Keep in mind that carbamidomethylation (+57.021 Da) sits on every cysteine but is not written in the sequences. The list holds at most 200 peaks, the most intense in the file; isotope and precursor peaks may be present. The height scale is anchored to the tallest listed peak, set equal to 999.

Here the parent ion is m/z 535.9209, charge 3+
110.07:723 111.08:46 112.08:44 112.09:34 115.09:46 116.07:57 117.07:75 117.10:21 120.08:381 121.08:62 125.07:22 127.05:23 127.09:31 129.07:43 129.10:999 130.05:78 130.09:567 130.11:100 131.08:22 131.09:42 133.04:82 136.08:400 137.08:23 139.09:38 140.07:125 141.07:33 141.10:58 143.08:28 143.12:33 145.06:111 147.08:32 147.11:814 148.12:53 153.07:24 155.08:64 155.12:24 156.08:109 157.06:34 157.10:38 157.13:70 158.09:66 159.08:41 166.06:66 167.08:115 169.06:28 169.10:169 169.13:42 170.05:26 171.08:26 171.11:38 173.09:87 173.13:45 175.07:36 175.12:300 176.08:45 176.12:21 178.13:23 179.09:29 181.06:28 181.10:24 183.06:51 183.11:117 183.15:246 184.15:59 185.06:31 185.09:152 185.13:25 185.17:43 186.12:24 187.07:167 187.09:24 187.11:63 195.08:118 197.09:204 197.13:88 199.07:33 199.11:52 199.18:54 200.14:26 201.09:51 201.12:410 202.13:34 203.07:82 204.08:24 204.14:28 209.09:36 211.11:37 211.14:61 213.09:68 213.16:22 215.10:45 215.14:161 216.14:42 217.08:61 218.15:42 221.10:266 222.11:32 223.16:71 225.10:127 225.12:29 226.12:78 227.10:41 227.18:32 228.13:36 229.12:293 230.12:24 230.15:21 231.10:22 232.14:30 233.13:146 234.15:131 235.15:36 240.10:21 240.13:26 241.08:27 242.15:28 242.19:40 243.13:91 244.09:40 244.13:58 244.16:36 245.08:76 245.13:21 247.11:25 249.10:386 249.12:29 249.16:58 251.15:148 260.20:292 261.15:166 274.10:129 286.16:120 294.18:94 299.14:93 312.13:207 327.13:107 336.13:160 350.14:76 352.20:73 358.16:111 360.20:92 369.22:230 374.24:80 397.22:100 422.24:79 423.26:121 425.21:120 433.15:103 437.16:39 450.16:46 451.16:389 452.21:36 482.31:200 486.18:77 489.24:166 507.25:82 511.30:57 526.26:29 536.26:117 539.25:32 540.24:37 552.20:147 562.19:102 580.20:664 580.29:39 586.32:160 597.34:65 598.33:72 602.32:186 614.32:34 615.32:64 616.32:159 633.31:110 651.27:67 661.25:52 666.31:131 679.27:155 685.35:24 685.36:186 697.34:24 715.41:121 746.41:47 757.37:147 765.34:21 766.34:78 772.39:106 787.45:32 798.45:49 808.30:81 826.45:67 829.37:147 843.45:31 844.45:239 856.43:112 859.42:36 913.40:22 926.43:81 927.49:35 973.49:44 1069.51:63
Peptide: (pyro)-QHSDEVELSSHLNK, 99%
Modified residues: cyclisation to pyroglutamate on the N-terminus
Molecular formula: C67H104N20O26
Calculated monoisotopic mass: 1604.7431 Da
Precursor mass error: -1.4 ppm
Share of listed intensity explained: 36%
Bond coverage: 12 of 13
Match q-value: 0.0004
Stretches of unproven order: Q1-H2
Assignments:
y(1)+ 147.11
y(2)+ 261.15
y(2)++ 131.08
y(3)+ 374.24
y(4)+ 511.30
y(5)+ 598.33
y(6)+ 685.36
y(7)+ 798.45
y(8)+ 927.49
b(2)+ 249.10
b(3)+ 336.13
b(4)+ 451.16
b(5)+ 580.20
b(6)+ 679.27
b(7)+ 808.30
y(1)-H2O+ 129.10
y(1)-NH3+ 130.09
y(2)-NH3+ 244.13
b(4)-H2O+ 433.15
b(5)-H2O+ 562.19
b(6)-H2O+ 661.25
a(2)+ 221.10
a(5)+ 552.20
a(6)+ 651.27
int SSH 312.13
int EVE 358.16
int LSSH 425.21
imm. H 110.07
imm. H M+1 111.08
y(1)-H2O+ M+1 130.11
y(1)-NH3+ M+1 131.09
y(1)+ M+1 148.12
a(2)+ M+1 222.11
y(2)-NH3+ M+1 245.13

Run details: Species in the dataset: Spodoptera frugiperda and Trichoplusia ni. Sample conditions: strain: Sf21; material: cells; extract: tryptic peptides, high pH reversed-phase prefractionated; method: MaxQuant Andromeda peak list, HCD FTMS. The proteins had been digested by trypsin. These are deconvoluted peaks, so an ion of higher charge, the precursor included, can appear at its 1+ m/z.